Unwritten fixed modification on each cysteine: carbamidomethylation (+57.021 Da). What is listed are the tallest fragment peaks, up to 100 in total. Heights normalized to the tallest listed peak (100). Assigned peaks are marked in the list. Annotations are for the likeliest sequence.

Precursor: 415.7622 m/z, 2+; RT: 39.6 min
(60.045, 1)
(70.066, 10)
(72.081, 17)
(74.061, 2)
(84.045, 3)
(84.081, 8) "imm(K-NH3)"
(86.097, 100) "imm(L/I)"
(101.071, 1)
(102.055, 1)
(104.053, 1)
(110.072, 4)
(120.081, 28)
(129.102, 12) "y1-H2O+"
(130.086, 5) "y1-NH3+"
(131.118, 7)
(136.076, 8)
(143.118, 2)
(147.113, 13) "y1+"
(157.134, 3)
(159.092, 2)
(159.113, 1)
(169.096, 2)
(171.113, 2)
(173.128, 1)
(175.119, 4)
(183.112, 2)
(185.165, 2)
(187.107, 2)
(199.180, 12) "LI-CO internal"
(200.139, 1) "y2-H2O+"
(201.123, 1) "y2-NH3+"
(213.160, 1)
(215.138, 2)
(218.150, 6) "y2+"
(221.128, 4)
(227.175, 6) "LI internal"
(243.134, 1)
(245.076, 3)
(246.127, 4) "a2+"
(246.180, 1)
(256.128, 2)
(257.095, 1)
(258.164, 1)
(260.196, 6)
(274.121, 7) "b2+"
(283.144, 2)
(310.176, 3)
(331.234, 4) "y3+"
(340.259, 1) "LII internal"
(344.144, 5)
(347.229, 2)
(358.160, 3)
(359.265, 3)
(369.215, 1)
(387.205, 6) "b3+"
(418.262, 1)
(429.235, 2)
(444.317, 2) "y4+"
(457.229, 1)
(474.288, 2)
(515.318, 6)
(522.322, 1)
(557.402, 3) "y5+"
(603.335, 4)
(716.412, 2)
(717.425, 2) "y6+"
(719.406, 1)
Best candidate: LCLIIAK
Reliability: fairly confident
Close rivals: none in contention
Mods: only the fixed ones; Elemental formula: C38H71N9O9S; Calculated monoisotopic mass: 829.5095 Da; Intensity explained: 54%; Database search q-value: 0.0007; Observed mass: 829.510 Da; Stretches of unproven order: none

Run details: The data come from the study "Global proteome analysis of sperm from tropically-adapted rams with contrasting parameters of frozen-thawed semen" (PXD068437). The origin of the sample is Ovis aries. Experimental condition: strain: hair sheep. Cleavage enzyme: trypsin. Which instrument? Q Exactive Plus.